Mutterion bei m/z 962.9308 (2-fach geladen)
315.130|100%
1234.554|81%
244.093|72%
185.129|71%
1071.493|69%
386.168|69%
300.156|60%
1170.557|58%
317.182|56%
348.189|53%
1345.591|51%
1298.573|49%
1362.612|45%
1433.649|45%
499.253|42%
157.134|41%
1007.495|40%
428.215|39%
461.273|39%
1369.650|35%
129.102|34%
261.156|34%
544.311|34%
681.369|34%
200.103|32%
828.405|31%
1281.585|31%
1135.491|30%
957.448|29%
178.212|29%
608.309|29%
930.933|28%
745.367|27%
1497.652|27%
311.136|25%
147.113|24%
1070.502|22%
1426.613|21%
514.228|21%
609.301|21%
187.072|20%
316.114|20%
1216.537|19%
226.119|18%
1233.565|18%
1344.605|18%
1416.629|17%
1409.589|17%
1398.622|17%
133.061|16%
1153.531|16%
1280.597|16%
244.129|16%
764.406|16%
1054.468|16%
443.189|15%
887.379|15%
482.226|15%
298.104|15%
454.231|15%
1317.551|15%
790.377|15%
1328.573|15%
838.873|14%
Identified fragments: y1 (147.113) | y2 (261.156) | y3 (348.189) | y4 (461.273) | y5 (608.309) | y6 (745.367) | y9 (1135.491) | y11 (1426.613) | y12 (1497.652) | b2 (185.129) | b3 (300.156) | b4 (428.215) | b5 (499.253) | b7 (790.377) | b11 (1317.551) | y1-H2O (129.102) | y2-NH3 (244.129) | y5-CH4SO (544.311) | y6-CH4SO (681.369) | y7-CH4SO (828.405) | y9-CH4SO (1071.493) | y10-CH4SO (1234.554) | y11-CH4SO (1362.612) | y11-NH3 (1409.589) | y12-CH4SO (1433.649) | b5-NH3 (482.226) | b6-H2O (609.301) | a2 (157.134) | parent-CH4SO++ (930.933) | internal-ADQ (315.130) | internal-ADQA (386.168) | internal-DQAQ (443.189)
Likeliest peptide: IADQAQYN[Deamidated]QM[Oxidation]HM[Oxidation]LSNK - 80%; or IADQAQYNQ[Deamidated]M[Oxidation]HM[Oxidation]LSNK - 15%
Measured neutral mass: 1923.847 Da

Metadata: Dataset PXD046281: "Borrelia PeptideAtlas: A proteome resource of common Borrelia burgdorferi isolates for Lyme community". Organism of origin: Borreliella burgdorferi. Conditions of this sample: run type: fraction series; strain: B31-5A4; extract: total proteome, high pH reversed-phase fractionation; fraction: fraction 11.